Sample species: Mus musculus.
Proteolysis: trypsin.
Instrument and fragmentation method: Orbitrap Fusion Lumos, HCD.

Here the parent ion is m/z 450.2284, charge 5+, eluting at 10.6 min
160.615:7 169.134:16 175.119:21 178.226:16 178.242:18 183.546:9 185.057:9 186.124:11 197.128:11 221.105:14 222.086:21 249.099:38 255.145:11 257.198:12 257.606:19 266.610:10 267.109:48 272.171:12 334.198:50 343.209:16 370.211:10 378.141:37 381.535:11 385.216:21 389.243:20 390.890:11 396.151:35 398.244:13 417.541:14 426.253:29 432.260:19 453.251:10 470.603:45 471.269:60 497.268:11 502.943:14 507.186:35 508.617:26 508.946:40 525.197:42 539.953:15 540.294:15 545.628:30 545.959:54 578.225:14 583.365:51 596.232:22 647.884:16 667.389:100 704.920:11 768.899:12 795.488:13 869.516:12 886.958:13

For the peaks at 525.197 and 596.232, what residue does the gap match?
Between the peaks lies a gap of 71.035, matching alanine (A), for which the residue mass is 71.037.

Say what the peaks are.
175.119 (y1); 272.171 (y2); 343.209 (y3); 471.269 (y4); 667.389 (y6); 334.198 (y6^2); 795.488 (y7); 398.244 (y7^2); 583.365 (y11^2); 389.243 (y11^3); 647.884 (y12^2); 432.260 (y12^3); 267.109 (b2); 396.151 (b3); 525.197 (b4); 596.232 (b5); 255.145 (y2-17); 249.099 (b2-18); 378.141 (b3-18); 507.186 (b4-18); 578.225 (b5-18); 169.134 (internal PV-28); 186.124 (internal GK); 197.128 (internal PV); 257.198 (internal KK)

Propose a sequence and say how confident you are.
EHEEAENNEGGKKKPVQAPR
ID confidence: confident

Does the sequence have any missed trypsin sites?
2, C-terminal to K12 and K13.